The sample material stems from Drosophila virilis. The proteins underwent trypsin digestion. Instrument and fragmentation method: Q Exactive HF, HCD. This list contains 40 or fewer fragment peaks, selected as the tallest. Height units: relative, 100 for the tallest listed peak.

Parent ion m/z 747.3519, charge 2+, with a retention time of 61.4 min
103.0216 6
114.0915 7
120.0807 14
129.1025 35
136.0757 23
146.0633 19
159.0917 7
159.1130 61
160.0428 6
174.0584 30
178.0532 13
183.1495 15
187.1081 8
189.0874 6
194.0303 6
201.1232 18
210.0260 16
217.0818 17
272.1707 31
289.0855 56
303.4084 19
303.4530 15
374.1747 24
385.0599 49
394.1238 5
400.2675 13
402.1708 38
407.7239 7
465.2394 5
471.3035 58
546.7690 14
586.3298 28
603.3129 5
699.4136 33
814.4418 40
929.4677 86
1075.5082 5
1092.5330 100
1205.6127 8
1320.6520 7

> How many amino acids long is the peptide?
Length: 12 residues.

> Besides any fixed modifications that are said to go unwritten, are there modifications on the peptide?
Yes. Modification entry: acetylation on the N-terminus.

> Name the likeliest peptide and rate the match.
[Acetyl]-MDLYDDIDAKPR [99%]

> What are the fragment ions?
136.08: imm(Y), 146.06: a1, 174.06: b1, 272.17: y2, 289.09: b2, 374.17: a3, 394.12: int YDD, 400.27: y3, 402.17: b3, 407.72: y7²⁺, 465.24: y8²⁺, 471.30: y4, 546.77: y9²⁺, 586.33: y5, 603.31: y10²⁺, 699.41: y6, 814.44: y7, 929.47: y8, 1075.51: y9-NH3, 1092.53: y9, 1205.61: y10, 1320.65: y11